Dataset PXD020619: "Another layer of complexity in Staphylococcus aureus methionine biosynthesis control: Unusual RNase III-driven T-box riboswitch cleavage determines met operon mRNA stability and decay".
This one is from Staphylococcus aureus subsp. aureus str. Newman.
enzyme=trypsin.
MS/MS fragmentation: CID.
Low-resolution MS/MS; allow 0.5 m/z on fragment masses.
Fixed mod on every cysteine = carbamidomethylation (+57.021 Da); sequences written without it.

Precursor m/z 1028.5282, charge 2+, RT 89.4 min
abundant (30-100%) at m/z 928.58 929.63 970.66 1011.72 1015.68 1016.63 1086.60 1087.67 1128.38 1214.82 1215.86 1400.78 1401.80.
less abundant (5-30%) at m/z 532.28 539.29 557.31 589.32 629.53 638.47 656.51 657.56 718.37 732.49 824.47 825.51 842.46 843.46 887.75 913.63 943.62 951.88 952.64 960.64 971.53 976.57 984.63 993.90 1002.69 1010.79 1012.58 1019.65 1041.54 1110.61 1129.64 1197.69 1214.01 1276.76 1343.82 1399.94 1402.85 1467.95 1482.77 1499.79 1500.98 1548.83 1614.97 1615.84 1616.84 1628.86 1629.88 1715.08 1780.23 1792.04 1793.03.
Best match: K[Label:13C(6)15N(2)]QYEVGEQASPIEFVTGR[Label:13C(6)15N(4)]
P(correct): 99%
Elemental formula: C78[13C]12H140N18[15N]6O30 | Monoisotopic mass: 2055.0392 Da | Explained intensity: 74% | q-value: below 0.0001 | Protein match: GTP diphosphokinase (NWMN_0876, A0A0H3KBW0) | Residues: 27-44 | Precursor neutral mass: 2055.042 Da | Order not fixed by the main ion series: P11-I12, V15-R18
Matched peaks: 539.29 = b(4)-H2O, 557.31 = b(4), 589.32 = y(5), 638.47 = b(5)-H2O, 656.51 = b(5), 657.56 = b(5)+i, 718.37 = y(6), 824.47 = b(7)-H2O, 825.51 = b(7)-NH3, 842.46 = b(7), 843.46 = b(7)+i, 928.58 = y(8), 929.63 = y(8)+i, 960.64 = y(17)^2, 970.66 = b(8), 971.53 = b(8)+i, 1015.68 = y(9), 1016.63 = y(9)+i, 1019.65 = precursor-H2O^2, 1041.54 = b(9), 1086.60 = y(10), 1087.67 = y(10)+i, 1110.61 = b(10)-H2O, 1197.69 = y(11)-NH3 or a(11), 1214.82 = y(11), 1215.86 = y(11)+i, 1343.82 = y(12), 1400.78 = y(13), 1401.80 = y(13)+i, 1467.95 = b(13), 1482.77 = y(14)-NH3, 1499.79 = y(14), 1500.98 = y(14)+i, 1614.97 = b(14), 1615.84 = b(14)+i, 1628.86 = y(15), 1629.88 = y(15)+i, 1792.04 = y(16), 1793.03 = y(16)+i